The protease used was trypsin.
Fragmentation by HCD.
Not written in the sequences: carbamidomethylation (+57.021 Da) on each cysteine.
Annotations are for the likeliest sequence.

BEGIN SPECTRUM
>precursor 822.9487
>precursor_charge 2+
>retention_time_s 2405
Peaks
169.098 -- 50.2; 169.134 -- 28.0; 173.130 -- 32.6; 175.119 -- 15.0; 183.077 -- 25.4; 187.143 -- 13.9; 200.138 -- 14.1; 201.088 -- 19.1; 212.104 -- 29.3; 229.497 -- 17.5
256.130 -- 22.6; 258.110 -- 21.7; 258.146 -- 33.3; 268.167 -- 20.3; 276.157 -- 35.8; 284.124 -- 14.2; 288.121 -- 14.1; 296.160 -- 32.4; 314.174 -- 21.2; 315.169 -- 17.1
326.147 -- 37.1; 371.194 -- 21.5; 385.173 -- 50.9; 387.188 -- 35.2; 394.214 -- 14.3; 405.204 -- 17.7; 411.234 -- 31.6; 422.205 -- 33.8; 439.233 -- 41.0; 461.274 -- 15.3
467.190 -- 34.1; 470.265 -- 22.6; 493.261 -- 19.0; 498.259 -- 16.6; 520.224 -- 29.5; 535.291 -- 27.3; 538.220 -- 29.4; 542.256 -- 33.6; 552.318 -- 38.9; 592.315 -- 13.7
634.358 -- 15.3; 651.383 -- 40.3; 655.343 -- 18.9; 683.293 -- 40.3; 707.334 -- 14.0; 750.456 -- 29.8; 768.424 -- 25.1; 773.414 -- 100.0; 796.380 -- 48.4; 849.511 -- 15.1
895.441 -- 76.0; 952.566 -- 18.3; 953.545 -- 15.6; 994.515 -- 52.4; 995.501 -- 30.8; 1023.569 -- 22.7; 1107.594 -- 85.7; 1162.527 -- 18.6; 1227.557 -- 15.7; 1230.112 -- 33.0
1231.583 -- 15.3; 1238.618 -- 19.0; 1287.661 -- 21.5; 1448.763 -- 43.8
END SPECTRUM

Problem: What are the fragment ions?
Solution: 276.157 y2; 405.204 y3; 520.224 y4; 683.293 y5; 796.380 y6; 895.441 y7; 994.515 y8; 1107.594 y9; 1448.763 y13; 773.414 y14²⁺; 651.383 b7; 750.456 b8; 849.511 b9; 258.146 y2-H2O; 387.188 y3-H2O; 634.358 b7-NH3; 169.134 a2; 212.104 internal-PGG; 326.147 internal-PGGN; 439.233 internal-PGGNI; 552.318 internal-PGGNIL

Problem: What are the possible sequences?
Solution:
1) VPGGNILVVLYDEEK: 99%

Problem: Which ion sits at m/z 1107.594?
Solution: Peak at m/z 1107.594, assigned y9: the last 9 residues (LVVLYDEEK), charge 1+.

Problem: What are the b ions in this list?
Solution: b7, b8 and b9.

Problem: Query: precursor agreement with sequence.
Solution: Calculated m/z 822.9458 implies an error of +3.5 ppm.